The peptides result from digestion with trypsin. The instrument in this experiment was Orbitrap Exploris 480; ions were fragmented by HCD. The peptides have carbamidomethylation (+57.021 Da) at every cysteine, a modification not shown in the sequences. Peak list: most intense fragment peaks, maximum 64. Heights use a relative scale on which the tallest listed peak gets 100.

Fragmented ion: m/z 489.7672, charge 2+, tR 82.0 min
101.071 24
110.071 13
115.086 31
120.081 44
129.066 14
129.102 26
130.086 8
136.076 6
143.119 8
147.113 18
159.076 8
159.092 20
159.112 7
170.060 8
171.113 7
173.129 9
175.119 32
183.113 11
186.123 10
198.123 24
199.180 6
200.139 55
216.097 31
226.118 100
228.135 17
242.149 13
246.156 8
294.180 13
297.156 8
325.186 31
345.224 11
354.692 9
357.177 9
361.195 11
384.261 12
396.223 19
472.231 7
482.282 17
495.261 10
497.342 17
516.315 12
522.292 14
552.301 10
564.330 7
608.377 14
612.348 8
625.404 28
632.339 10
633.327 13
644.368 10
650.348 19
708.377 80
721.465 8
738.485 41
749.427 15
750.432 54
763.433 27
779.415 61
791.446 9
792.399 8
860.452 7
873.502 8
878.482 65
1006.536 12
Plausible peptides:
1) TNIQDIFK: near certain, 99%
Modified residues: none | Molecular formula: C44H71N11O14 | Mass error: +1.7 ppm | Explained intensity: 20% | Backbone bonds with an ion: 5 of 7 | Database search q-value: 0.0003 | Order not shown by the fragments: T1-N2, D5-I6
Matched peaks: 147.11 [y1 +K] | 294.18 [y2 +F] | 522.29 [y4 +DI] | 650.35 [y5 +Q] | 763.43 [y6 +I] | 216.10 [b2 +TN] | 129.10 [y1-H2O] | 130.09 [y1-NH3] | 632.34 [y5-H2O] | 633.33 [y5-NH3] | 860.45 [y7-NH3] | 101.07 [immonium Q] | 120.08 [immonium F]